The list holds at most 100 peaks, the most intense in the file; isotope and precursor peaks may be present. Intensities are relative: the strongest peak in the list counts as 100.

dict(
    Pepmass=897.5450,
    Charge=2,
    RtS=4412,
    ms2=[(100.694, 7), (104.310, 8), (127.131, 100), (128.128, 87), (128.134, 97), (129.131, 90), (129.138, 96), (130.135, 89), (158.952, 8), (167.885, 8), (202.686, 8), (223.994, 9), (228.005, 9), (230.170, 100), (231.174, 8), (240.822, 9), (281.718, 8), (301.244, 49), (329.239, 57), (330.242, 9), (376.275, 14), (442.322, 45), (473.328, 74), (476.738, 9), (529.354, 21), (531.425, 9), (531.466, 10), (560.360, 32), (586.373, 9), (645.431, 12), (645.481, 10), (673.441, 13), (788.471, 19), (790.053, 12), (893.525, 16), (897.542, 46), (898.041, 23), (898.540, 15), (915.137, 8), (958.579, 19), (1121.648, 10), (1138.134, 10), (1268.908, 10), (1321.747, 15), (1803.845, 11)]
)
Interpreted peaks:
| m/z | ion |
|---|---|
| 376.275 | y1 |
| 473.328 | y2 |
| 560.360 | y3 |
| 673.441 | y4 |
| 893.525 | y6 |
| 329.239 | b1 |
| 442.322 | b2 |
| 529.354 | b3 |
| 586.373 | b4 |
| 788.471 | b6 |
| 958.579 | b8 |
| 1121.648 | b9 |
| 1321.747 | b11 |
| 301.244 | a1 |
| 897.542 | precursor++ |
| 230.170 | intact tag |
| 127.131 | reporter ion |
| 128.128 | reporter ion |
| 128.134 | reporter ion |
| 129.131 | reporter ion |
| 129.138 | reporter ion |
| 130.135 | reporter ion |
| 231.174 | intact tag isotope |
| 330.242 | b1 isotope |
| 898.041 | precursor++ isotope |
| 898.540 | precursor++ 2nd isotope |
Candidate sequences:
1. [+229.1629]-VISGTTLGYLSPK[+229.1629] - near certain, 99%
Elemental formula: C77[13C]8H142N16[15N]2O23
Monoisotopic mass: 1793.0704 Da
Explained intensity: 87%
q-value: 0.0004
Source protein: Double-stranded RNA-binding protein Staufen homolog 2 (STAU2, A0A5F9DFX2)
Position in protein: 472-484
Measured neutral mass: 1793.075 Da

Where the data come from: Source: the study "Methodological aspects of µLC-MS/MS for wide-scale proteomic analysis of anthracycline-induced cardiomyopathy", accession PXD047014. This sample is of Oryctolagus cuniculus origin. Conditions of this sample: strain: New Zealand White; material: left ventricular myocardium; tmt channels: daunorubicin-treated and saline control, 3 animals each. The digesting enzyme was trypsin. The fragmentation method was HCD, and the measurements were made on Q Exactive.